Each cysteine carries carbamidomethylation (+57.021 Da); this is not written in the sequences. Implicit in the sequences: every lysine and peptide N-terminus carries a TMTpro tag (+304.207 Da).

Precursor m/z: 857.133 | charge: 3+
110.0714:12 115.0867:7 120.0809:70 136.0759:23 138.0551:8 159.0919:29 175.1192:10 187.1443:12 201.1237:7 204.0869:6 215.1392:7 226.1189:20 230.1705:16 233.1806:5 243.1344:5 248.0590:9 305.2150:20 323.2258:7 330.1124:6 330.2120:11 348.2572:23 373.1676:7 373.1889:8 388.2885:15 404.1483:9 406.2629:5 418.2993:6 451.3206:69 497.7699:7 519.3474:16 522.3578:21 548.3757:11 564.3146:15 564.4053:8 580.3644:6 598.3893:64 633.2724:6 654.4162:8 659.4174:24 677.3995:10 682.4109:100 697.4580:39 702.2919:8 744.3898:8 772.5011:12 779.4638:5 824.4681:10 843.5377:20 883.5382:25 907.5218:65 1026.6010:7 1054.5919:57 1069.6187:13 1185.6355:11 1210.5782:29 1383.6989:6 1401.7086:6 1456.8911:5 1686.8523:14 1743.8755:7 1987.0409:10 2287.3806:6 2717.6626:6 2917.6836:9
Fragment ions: y1 451.32; y2 598.39; y3 697.46; y4 883.54; y5 1069.62; b1 406.26; b2 519.35; b3 682.41; b4 779.46; b5 907.52; b6 1054.59; b7 1185.64; b9 1401.71; b11 1686.85; b9-H2O 1383.70; a3 654.42; a6 1026.60; int PQ 226.12; int WW 373.17; int PQF 373.19; int PQFME 633.27; immonium F 120.08; immonium Y 136.08; immonium W 159.09; intact tag 305.22
Sequences that fit:
- TLYPQFMESVWWVFK	firm
Modified residues: only the fixed ones; Elemental formula: C114[13C]14H183N21[15N]4O28S; Calculated mass: 2568.3736 Da; Matched intensity: 63%; From protein: Isoleucine--tRNA ligase, cytoplasmic (Iars1, F1LS86); Location: 150-164; Taxon: Rattus norvegicus; Neutral mass: 2568.377 Da; Order taken from the database: E8-S9

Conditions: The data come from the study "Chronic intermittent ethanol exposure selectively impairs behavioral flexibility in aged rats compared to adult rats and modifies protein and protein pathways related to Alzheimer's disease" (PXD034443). Organism(s): Rattus norvegicus. Digestion enzyme: trypsin. MS instrument: Q Exactive HF.